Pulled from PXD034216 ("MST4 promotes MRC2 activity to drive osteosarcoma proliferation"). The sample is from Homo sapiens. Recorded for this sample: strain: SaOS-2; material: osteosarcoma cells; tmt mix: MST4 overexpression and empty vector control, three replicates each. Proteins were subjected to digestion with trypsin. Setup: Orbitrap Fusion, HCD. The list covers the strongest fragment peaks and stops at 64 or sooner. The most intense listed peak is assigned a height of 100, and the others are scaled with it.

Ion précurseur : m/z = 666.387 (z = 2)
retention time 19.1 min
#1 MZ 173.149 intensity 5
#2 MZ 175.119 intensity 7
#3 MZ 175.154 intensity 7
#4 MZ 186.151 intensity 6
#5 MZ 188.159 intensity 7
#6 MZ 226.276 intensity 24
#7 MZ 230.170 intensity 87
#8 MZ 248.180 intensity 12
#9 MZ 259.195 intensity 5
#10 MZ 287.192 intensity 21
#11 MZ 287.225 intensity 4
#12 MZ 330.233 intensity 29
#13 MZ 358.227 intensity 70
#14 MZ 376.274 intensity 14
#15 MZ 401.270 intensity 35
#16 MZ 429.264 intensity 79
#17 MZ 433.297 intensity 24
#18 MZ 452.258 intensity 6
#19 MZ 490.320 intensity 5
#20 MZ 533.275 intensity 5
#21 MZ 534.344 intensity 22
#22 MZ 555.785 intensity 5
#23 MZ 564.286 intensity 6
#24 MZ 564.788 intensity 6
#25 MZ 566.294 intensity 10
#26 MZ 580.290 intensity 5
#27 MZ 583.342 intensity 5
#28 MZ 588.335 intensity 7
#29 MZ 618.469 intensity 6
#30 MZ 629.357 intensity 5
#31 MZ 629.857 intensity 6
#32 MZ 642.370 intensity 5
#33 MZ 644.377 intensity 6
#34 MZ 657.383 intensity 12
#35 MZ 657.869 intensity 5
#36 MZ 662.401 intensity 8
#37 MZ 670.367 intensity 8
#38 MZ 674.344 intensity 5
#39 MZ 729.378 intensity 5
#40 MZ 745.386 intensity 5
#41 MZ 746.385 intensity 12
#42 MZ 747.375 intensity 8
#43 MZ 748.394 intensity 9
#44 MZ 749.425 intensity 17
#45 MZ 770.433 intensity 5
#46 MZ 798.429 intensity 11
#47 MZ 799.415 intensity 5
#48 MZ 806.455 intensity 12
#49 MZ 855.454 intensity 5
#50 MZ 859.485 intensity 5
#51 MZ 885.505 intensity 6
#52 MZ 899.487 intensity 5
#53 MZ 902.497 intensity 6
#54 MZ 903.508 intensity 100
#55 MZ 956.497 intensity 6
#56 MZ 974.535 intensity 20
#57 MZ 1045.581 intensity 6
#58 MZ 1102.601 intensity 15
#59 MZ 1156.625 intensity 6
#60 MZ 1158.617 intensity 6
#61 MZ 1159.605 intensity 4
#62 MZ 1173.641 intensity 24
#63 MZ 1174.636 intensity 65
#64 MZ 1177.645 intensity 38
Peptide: [+229.1629]-GAAPGSQTGK[+229.1629] (prob. 0.99)
Monoisotopic mass: 1330.7611 Da
Bonds covered: 9 of 9
Precursor neutral mass: 1330.759 Da
Order not fixed by the main ion series: none
Explained peaks:
#1 MZ 173.149 intensity 5 annotation none
#2 MZ 175.119 intensity 7 annotation none
#3 MZ 175.154 intensity 7 annotation none
#4 MZ 186.151 intensity 6 annotation none
#5 MZ 188.159 intensity 7 annotation none
#6 MZ 226.276 intensity 24 annotation none
#7 MZ 230.170 intensity 87 annotation whole tag
#8 MZ 248.180 intensity 12 annotation none
#9 MZ 259.195 intensity 5 annotation a1
#10 MZ 287.192 intensity 21 annotation b1
#11 MZ 287.225 intensity 4 annotation none
#12 MZ 330.233 intensity 29 annotation a2
#13 MZ 358.227 intensity 70 annotation b2
#14 MZ 376.274 intensity 14 annotation y1
#15 MZ 401.270 intensity 35 annotation a3
#16 MZ 429.264 intensity 79 annotation b3
#17 MZ 433.297 intensity 24 annotation y2
#18 MZ 452.258 intensity 6 annotation y7^2+
#19 MZ 490.320 intensity 5 annotation none
#20 MZ 533.275 intensity 5 annotation none
#21 MZ 534.344 intensity 22 annotation y3
#22 MZ 555.785 intensity 5 annotation none
#23 MZ 564.286 intensity 6 annotation none
#24 MZ 564.788 intensity 6 annotation none
#25 MZ 566.294 intensity 10 annotation none
#26 MZ 580.290 intensity 5 annotation none
#27 MZ 583.342 intensity 5 annotation b5
#28 MZ 588.335 intensity 7 annotation none
#29 MZ 618.469 intensity 6 annotation none
#30 MZ 629.357 intensity 5 annotation none
#31 MZ 629.857 intensity 6 annotation none
#32 MZ 642.370 intensity 5 annotation none
#33 MZ 644.377 intensity 6 annotation none
#34 MZ 657.383 intensity 12 annotation p-H2O^2+
#35 MZ 657.869 intensity 5 annotation p-NH3^2+
#36 MZ 662.401 intensity 8 annotation y4
#37 MZ 670.367 intensity 8 annotation b6
#38 MZ 674.344 intensity 5 annotation none
#39 MZ 729.378 intensity 5 annotation none
#40 MZ 745.386 intensity 5 annotation none
#41 MZ 746.385 intensity 12 annotation none
#42 MZ 747.375 intensity 8 annotation none
#43 MZ 748.394 intensity 9 annotation none
#44 MZ 749.425 intensity 17 annotation none
#45 MZ 770.433 intensity 5 annotation a7
#46 MZ 798.429 intensity 11 annotation b7
#47 MZ 799.415 intensity 5 annotation none
#48 MZ 806.455 intensity 12 annotation y6
#49 MZ 855.454 intensity 5 annotation none
#50 MZ 859.485 intensity 5 annotation none
#51 MZ 885.505 intensity 6 annotation y7-H2O
#52 MZ 899.487 intensity 5 annotation none
#53 MZ 902.497 intensity 6 annotation none
#54 MZ 903.508 intensity 100 annotation y7
#55 MZ 956.497 intensity 6 annotation b9
#56 MZ 974.535 intensity 20 annotation y8
#57 MZ 1045.581 intensity 6 annotation y9
#58 MZ 1102.601 intensity 15 annotation none
#59 MZ 1156.625 intensity 6 annotation none
#60 MZ 1158.617 intensity 6 annotation none
#61 MZ 1159.605 intensity 4 annotation none
#62 MZ 1173.641 intensity 24 annotation none
#63 MZ 1174.636 intensity 65 annotation none
#64 MZ 1177.645 intensity 38 annotation none